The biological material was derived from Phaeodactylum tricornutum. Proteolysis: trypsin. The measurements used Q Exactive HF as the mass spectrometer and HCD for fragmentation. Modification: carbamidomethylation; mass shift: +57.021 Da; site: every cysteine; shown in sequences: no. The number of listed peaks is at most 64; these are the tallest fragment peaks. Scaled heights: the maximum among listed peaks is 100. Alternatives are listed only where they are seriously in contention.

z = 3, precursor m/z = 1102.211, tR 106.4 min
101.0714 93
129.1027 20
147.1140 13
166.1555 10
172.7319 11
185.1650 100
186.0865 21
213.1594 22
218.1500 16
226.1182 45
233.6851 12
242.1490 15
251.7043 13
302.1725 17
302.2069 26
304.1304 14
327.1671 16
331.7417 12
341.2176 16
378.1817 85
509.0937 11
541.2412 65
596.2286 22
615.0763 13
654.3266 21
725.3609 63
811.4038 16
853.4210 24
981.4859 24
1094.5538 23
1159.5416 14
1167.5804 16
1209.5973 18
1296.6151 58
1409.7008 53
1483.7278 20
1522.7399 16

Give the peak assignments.
147.1140: y(1)+ +K, 218.1500: y(2)+ +A, 378.1817: y(3)+ +C, 541.2412: y(4)+ +Y, 654.3266: y(5)+ +L, 725.3609: y(6)+ +A, 853.4210: y(7)+ +Q, 981.4859: y(8)+ +Q, 1094.5538: y(9)+ +L, 1209.5973: y(10)+ +D, 1409.7008: y(12)+ +LS, 213.1594: b(2)+ +VL, 341.2176: b(3)+ +Q, 1296.6151: b(12)+, 129.1027: y(1)-H2O+, 1522.7399: b(14)-NH3+, 185.1650: a(2)+, 186.0865: int(QG), 226.1182: int(PQ), 242.1490: int(LQ), 101.0714: immonium Q

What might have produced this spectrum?
VLQGPSNEM(ox)PQVDKDQILSDLQQALYCAK, almost certain, 99%

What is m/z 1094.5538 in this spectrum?
m/z 1094.5538 is y(9)+: the last 9 residues (LQQALYCAK), charge 1+.

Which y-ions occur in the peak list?
y1, y2, y3, y4, y5, y6, y7, y8, y9, y10 and y12.

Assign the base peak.
m/z 185.1650 is labelled a(2)+, which refers to the first 2 residues (VL), charge 1+, minus CO.